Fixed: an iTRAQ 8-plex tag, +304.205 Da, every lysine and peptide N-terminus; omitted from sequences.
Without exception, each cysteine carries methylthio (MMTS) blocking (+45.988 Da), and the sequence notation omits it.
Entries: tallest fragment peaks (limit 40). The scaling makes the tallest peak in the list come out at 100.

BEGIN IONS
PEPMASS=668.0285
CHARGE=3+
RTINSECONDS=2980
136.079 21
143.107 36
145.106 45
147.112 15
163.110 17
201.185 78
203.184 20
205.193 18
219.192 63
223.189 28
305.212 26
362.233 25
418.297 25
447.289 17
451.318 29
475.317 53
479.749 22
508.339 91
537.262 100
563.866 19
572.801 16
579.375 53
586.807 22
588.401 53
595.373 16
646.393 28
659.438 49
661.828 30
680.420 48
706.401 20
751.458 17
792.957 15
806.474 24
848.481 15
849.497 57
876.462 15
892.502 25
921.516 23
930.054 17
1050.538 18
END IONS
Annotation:
- 451.318: y1
- 508.339: y2
- 579.375: y3
- 680.420: y4
- 751.458: y5
- 362.233: b1
- 475.317: b2
- 588.401: b3
- 659.438: b4
- 806.474: b5
- 1050.538: b7
- 848.481: y6-NH3
- 305.212: whole tag
ID: GILAM(ox)DESNATAGK
ID confidence: 0.99
Calculated monoisotopic mass: 2001.0662 Da
Error: -1.3 ppm
Share of listed intensity explained: 38%
Bond coverage: 11 of 13
Residues whose order the peaks leave open: D6-E7, S8-N9

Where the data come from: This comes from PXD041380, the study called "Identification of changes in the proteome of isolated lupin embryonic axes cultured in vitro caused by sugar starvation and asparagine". The study covers Lupinus albus and Lupinus mutabilis. Conditions of this sample: material: embryonic axes; time: 96 h in vitro culture; medium: Heller medium. Proteins were digested with trypsin. These spectra were measured on Q Exactive.